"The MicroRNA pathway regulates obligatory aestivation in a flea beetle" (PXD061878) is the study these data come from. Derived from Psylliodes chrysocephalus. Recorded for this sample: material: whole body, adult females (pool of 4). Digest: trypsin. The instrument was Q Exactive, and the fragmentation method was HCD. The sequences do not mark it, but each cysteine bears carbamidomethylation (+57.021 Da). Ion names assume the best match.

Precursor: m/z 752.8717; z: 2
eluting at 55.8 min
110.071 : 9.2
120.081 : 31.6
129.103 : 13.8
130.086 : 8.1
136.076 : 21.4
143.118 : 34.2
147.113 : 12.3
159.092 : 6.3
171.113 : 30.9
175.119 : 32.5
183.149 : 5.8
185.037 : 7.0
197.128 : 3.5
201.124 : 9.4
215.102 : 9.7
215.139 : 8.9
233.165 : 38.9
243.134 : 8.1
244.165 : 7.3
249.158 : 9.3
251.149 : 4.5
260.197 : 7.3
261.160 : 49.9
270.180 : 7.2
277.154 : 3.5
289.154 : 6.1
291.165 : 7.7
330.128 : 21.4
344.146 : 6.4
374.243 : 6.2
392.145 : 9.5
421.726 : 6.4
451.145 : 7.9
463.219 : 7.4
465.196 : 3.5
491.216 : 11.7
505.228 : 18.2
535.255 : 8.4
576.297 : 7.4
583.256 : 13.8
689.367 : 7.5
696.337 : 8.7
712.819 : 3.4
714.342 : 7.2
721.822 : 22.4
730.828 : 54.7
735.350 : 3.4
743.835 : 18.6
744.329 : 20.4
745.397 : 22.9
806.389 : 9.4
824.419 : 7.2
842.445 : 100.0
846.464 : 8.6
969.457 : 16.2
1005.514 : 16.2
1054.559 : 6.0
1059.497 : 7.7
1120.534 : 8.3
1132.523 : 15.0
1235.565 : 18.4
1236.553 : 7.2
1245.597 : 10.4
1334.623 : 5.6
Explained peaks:
| m/z | ion |
|---|---|
| 147.113 | y1 +K |
| 260.197 | y2 +I |
| 535.255 | y4 +CD |
| 745.397 | y6 +PL |
| 842.445 | y7 +P |
| 421.726 | y7²⁺ |
| 1005.514 | y8 +Y |
| 1120.534 | y9 +D |
| 1235.565 | y10 +D |
| 1334.623 | y11 +V |
| 171.113 | b2 +GI |
| 270.180 | b3 +V |
| 129.103 | y1-H2O |
| 130.086 | y1-NH3 |
| 143.118 | a2 |
| 330.128 | internal VDD |
| 583.256 | internal PPLCD |
| 696.337 | internal PPLCDI |
| 136.076 | Imm-Y |
Possible peptides:
1. GIVDDYPPLCDIK [99%]
PTMs: only the fixed ones
Calculated mass: 1503.7279 Da
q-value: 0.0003
Species: Psylliodes chrysocephalus
Residues the ladder does not order: G1-I2, P8-L9, C10-D11